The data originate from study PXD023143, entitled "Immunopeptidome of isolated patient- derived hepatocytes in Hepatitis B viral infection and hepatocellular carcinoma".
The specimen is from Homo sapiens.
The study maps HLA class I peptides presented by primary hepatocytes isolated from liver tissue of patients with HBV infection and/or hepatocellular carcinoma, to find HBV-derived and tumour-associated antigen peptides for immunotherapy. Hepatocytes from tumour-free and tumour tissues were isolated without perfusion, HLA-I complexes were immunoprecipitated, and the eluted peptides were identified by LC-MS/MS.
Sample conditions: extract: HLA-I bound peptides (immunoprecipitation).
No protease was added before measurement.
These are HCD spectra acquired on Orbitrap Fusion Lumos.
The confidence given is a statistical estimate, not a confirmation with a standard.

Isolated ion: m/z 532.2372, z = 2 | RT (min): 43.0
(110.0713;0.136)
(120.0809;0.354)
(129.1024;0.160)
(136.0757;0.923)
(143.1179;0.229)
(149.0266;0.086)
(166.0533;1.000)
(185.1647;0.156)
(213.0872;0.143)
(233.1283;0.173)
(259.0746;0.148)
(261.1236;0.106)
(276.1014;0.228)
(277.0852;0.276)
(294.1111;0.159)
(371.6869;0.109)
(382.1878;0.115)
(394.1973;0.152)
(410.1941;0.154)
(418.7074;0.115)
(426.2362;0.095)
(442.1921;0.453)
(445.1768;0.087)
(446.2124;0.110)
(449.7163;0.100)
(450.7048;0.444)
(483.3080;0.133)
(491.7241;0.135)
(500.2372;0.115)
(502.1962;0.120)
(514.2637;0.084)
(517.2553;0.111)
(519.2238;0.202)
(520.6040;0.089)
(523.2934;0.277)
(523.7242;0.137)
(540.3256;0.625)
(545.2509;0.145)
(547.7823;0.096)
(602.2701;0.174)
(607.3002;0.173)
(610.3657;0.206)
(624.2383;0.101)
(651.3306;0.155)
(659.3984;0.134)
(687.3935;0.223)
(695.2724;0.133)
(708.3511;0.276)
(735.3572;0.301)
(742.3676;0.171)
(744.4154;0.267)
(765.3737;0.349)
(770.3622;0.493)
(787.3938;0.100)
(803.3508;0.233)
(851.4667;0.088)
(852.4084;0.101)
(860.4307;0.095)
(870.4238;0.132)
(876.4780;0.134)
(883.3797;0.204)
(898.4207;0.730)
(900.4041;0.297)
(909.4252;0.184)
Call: YPFHGPAQM(+15.99)
Posterior probability: 99%
Modifications: oxidation on M9
Chemical formula: C49H66N12O13S
Precursor error: +0.5 ppm
Intensity explained: 58%
Backbone bonds with an ion: 6 of 8
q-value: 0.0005
Source protein: Corticotropin-releasing factor-binding protein (CRHBP, P24387)
Species: Homo sapiens
Residues whose order the peaks leave open: F3-H4, P6-A7
Annotation:
(110.0713;0.136) [imm. H]
(120.0809;0.354) [imm. F]
(129.1024;0.160) [unassigned]
(136.0757;0.923) [imm. Y]
(143.1179;0.229) [unassigned]
(149.0266;0.086) [unassigned]
(166.0533;1.000) [y1]
(185.1647;0.156) [unassigned]
(213.0872;0.143) [unassigned]
(233.1283;0.173) [a2]
(259.0746;0.148) [unassigned]
(261.1236;0.106) [b2]
(276.1014;0.228) [y2-H2O]
(277.0852;0.276) [y2-NH3]
(294.1111;0.159) [y2]
(371.6869;0.109) [unassigned]
(382.1878;0.115) [int(PFH)]
(394.1973;0.152) [unassigned]
(410.1941;0.154) [unassigned]
(418.7074;0.115) [y8-CH4SO 2+]
(426.2362;0.095) [unassigned]
(442.1921;0.453) [y8-NH3 2+]
(445.1768;0.087) [y4-NH3]
(446.2124;0.110) [unassigned]
(449.7163;0.100) [b8 2+]
(450.7048;0.444) [y8 2+]
(483.3080;0.133) [unassigned]
(491.7241;0.135) [unassigned]
(500.2372;0.115) [parent-CH4SO 2+]
(502.1962;0.120) [y5-NH3]
(514.2637;0.084) [unassigned]
(517.2553;0.111) [a4]
(519.2238;0.202) [y5]
(520.6040;0.089) [unassigned]
(523.2934;0.277) [unassigned]
(523.7242;0.137) [parent-NH3 2+]
(540.3256;0.625) [unassigned]
(545.2509;0.145) [b4]
(547.7823;0.096) [unassigned]
(602.2701;0.174) [b5]
(607.3002;0.173) [int(PFHGPA)]
(610.3657;0.206) [unassigned]
(624.2383;0.101) [unassigned]
(651.3306;0.155) [unassigned]
(659.3984;0.134) [unassigned]
(687.3935;0.223) [unassigned]
(695.2724;0.133) [unassigned]
(708.3511;0.276) [unassigned]
(735.3572;0.301) [unassigned]
(742.3676;0.171) [a7]
(744.4154;0.267) [unassigned]
(765.3737;0.349) [unassigned]
(770.3622;0.493) [b7]
(787.3938;0.100) [unassigned]
(803.3508;0.233) [y7]
(851.4667;0.088) [unassigned]
(852.4084;0.101) [unassigned]
(860.4307;0.095) [unassigned]
(870.4238;0.132) [a8]
(876.4780;0.134) [unassigned]
(883.3797;0.204) [y8-NH3]
(898.4207;0.730) [b8]
(900.4041;0.297) [y8]
(909.4252;0.184) [unassigned]